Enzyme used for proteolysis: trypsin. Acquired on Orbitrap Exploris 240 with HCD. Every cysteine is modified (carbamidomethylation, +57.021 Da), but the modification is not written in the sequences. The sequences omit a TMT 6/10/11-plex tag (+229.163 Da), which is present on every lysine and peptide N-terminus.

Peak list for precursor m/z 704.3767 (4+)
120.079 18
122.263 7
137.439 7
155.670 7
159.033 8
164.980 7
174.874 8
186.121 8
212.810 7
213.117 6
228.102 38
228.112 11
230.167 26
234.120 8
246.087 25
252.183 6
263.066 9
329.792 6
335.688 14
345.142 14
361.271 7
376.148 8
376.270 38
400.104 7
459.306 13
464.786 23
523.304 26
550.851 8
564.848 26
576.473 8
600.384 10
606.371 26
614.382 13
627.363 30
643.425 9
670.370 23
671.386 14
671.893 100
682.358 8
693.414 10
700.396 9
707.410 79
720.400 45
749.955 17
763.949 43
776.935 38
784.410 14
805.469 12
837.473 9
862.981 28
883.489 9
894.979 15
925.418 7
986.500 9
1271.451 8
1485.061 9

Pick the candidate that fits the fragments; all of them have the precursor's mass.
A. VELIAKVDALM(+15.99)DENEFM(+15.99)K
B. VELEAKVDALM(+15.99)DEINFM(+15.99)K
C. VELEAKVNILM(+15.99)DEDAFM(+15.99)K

B, that is, VELEAKVDALM(+15.99)DEINFM(+15.99)K. Matched b and y ions per candidate: 4 for A, 13 for B and 7 for C.

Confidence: 99%
Assignments: 120.079: immonium F, 230.167: whole tag, 263.066: int. M(+15.99)D, 335.688: y3 2+, 376.148: int. LM(+15.99)D, 376.270: y1, 459.306: y2-CH4SO, 523.304: y2, 564.848: b6 2+, 606.371: y3-CH4SO, 614.382: b7 2+, 670.370: y3, 671.893: b8 2+, 700.396: b4, 707.410: b9 2+, 763.949: b10 2+, 784.410: y4, 837.473: b11 2+, 894.979: b12 2+